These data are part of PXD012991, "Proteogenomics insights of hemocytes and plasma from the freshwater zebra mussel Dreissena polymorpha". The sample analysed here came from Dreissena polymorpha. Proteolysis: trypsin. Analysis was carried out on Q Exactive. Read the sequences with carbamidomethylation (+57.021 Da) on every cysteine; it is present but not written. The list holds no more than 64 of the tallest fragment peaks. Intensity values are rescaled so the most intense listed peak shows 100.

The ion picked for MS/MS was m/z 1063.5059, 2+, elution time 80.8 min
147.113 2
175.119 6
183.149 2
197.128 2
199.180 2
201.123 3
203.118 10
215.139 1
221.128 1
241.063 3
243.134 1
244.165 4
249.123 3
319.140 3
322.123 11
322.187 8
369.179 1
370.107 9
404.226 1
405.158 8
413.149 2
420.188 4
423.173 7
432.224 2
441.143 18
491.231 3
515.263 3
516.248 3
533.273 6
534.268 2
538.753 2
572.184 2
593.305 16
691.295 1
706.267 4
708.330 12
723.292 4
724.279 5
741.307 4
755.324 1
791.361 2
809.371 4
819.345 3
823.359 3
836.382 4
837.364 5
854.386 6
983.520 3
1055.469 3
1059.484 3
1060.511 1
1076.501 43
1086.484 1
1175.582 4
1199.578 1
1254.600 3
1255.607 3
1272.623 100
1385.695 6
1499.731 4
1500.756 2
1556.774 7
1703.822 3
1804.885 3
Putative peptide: (+43.01)-FMTFGNIPVPGVDDAAEFR
Certainty: 60%
Competing matches: something unlisted 40%
Precursor neutral mass: 2124.997 Da
Peak assignments: 1272.623 (y12); 1076.501 (y10); 593.305 (y5); 708.330 (y6); 322.123 (b2); 322.187 (y2); 405.158 (b3-H2O); 423.173 (b3); 1556.774 (y15); 854.386 (b7); 175.119 (y1); 1385.695 (y13); 837.364 (b7-NH3); 724.279 (b6-NH3); 1175.582 (y11); 741.307 (b6); 836.382 (b7-H2O); 420.188 (int. TFGN); 723.292 (b6-H2O); 1804.885 (y17); 1703.822 (y16); 1255.607 (y12-NH3); 319.140 (int. FGN); 1059.484 (y10-NH3); 249.123 (int. TF); 823.359 (y7); 1254.600 (y12-H2O); 432.224 (int. FGNI); 538.753 (y10++); 197.128 (int. PV); 369.179 (int. PGVD); 221.128 (int. TF-CO)